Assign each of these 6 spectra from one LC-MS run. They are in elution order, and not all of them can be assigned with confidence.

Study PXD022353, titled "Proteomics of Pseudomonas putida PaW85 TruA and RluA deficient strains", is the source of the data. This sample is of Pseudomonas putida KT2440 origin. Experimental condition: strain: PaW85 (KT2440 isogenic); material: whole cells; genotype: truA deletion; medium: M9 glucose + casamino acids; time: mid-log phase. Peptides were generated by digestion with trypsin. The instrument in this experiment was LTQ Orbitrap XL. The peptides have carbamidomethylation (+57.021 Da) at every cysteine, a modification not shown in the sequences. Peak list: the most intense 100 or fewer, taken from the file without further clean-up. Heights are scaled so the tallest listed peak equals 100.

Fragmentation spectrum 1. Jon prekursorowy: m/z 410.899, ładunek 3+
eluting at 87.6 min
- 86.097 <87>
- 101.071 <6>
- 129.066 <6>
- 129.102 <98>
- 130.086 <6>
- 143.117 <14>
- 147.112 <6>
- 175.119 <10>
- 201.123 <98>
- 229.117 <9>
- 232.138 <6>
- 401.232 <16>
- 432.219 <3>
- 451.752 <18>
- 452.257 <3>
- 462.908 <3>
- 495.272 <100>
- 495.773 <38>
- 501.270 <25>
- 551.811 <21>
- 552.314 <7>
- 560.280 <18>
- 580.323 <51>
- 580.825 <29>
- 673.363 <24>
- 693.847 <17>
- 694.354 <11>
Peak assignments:
147.112,y1
401.232,y7++
451.752,y8++
495.272,y9++
551.811,y10++
580.323,y11++
129.066,b2
501.270,b6
129.102,y1-H2O
130.086,y1-NH3
101.071,a2
201.123,int. LS
86.097,imm L/I
452.257,y8++ iso1
495.773,y9++ iso1
552.314,y10++ iso1
580.825,y11++ iso1
Likeliest peptide: AGLSTAERQGLK, weak, 60%; AGLSSEELIRR, weak, 40%
Neutral mass: 1229.675 Da

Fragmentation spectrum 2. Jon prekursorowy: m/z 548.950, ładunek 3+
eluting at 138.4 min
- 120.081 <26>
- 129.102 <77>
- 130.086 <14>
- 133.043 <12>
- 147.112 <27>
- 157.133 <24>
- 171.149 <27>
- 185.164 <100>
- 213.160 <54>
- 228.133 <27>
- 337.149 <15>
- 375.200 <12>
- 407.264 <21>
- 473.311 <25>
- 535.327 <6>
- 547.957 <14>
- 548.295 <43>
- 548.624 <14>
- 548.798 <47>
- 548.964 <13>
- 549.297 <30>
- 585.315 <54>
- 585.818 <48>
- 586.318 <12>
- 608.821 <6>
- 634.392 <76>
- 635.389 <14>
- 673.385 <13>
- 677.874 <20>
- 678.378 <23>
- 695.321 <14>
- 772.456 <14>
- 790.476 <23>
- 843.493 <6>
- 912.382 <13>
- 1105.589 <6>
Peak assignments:
147.112,y1
407.264,y3
535.327,y4
634.392,y5
790.476,y7
695.321,b7
912.382,b9
129.102,y1-H2O
130.086,y1-NH3
157.133,a2
375.200,int. VQF
120.081,imm F
133.043,imm C(cam)
Likeliest peptide: ALGHGMQCGVVQFIK, very strong, 99%
Calculated monoisotopic mass: 1643.8276 Da
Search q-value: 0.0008
Neutral mass: 1643.828 Da
Another precursor seems to contribute: LVVVQDFAVEAPKTK, 3+, precursor 548.65. Ions: b2 213.160, y6 673.385, y7 772.456, y8 843.493, y10 1105.589

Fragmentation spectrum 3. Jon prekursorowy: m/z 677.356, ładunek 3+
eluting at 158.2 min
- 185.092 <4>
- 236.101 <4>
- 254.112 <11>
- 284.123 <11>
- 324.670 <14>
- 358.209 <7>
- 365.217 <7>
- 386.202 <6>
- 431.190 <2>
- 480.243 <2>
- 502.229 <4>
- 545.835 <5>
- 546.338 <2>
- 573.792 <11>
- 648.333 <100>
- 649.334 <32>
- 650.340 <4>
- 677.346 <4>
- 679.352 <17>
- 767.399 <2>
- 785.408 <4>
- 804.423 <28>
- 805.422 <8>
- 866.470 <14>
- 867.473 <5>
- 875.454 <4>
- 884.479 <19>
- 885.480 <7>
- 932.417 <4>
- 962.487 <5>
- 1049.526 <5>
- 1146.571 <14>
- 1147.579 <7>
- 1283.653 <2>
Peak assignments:
365.217,y3
480.243,y4
648.333,y6
324.670,y6++
804.423,y8
875.454,y9
962.487,y10
1049.526,y11
1146.571,y12
573.792,y12++
386.202,b5
785.408,b9
884.479,b10
1283.653,b15
767.399,b9-H2O
866.470,b10-H2O
358.209,a5
185.092,int. PS
284.123,int. PAD
431.190,int. PADF
502.229,int. PADFA
649.334,y6 iso1
650.340,y6 iso2
805.422,y8 iso1
867.473,b10-H2O iso1
885.480,b10 iso1
1147.579,y12 iso1
Likeliest peptide: AGSGLLTQGVPSSAGVPADFAK, very strong, 99%
Calculated monoisotopic mass: 2029.0480 Da
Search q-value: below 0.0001
Neutral mass: 2029.046 Da

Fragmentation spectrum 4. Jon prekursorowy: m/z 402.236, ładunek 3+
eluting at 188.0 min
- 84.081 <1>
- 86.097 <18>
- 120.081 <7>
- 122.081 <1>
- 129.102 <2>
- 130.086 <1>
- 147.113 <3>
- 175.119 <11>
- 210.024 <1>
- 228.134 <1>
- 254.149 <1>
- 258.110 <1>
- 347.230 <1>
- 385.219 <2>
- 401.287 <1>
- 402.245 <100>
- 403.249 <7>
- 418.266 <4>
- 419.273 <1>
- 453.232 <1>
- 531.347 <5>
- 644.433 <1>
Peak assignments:
147.113,y1
347.230,y3
418.266,y4
531.347,y5
644.433,y6
258.110,b3
129.102,y1-H2O
130.086,y1-NH3
84.081,imm K-NH3
86.097,imm L/I
120.081,imm F
419.273,y4 iso1
Likeliest peptide: AGEVGFIIASIK, very strong, 99%
Calculated monoisotopic mass: 1203.6863 Da
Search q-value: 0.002
Neutral mass: 1203.686 Da

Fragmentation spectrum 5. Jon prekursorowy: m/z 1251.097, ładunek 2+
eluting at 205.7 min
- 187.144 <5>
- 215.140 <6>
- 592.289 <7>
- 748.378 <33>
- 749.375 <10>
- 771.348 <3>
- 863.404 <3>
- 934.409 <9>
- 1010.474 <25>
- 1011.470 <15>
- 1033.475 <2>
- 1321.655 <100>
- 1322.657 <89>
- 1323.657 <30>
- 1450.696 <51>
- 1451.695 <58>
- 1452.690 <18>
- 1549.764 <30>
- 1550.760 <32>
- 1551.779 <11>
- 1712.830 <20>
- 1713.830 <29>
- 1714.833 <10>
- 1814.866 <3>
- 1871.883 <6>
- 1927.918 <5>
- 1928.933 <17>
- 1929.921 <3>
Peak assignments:
592.289,y5
748.378,y7
863.404,y8
1010.474,y9
1321.655,y12
1450.696,y13
1549.764,y14
1712.830,y15
1927.918,y18
215.140,b2
771.348,b8-H2O
934.409,b9-H2O
1033.475,b10-H2O
187.144,a2
749.375,y7 iso1
1011.470,y9 iso1
1322.657,y12 iso1
1323.657,y12 iso2
1451.695,y13 iso1
1452.690,y13 iso2
1550.760,y14 iso1
1713.830,y15 iso1
1714.833,y15 iso2
Likeliest peptide: TLEETGGTYVEPTIFDGVTNAMR, strong, 90%
Calculated monoisotopic mass: 2500.1792 Da
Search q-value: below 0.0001
Neutral mass: 2500.179 Da

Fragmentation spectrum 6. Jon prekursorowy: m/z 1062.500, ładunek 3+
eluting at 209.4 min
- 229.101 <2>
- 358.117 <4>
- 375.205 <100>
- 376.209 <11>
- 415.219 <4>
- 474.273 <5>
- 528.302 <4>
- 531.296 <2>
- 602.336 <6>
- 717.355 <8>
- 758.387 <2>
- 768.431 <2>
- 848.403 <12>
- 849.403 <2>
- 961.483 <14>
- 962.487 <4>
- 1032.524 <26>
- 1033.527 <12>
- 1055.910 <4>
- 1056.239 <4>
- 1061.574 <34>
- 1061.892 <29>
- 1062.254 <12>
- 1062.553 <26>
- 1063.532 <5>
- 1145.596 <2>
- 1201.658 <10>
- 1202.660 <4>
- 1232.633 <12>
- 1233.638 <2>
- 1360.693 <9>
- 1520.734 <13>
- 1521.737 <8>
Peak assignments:
375.205,y3
474.273,y4
531.296,y5
602.336,y6
717.355,y7
848.403,y8
961.483,y9
1032.524,y10
1145.596,y11
1232.633,y12
1360.693,y14
1520.734,y15
415.219,b4
528.302,b5
758.387,b7
229.101,int. PM
376.209,y3 iso1
849.403,y8 iso1
962.487,y9 iso1
1033.527,y10 iso1
1233.638,y12 iso1
1521.737,y15 iso1
Likeliest peptide: VVSEITESNGSSSMASVCGASLALMDAGVPMK, strong, 90%
Calculated monoisotopic mass: 3184.4760 Da
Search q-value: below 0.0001
Neutral mass: 3184.478 Da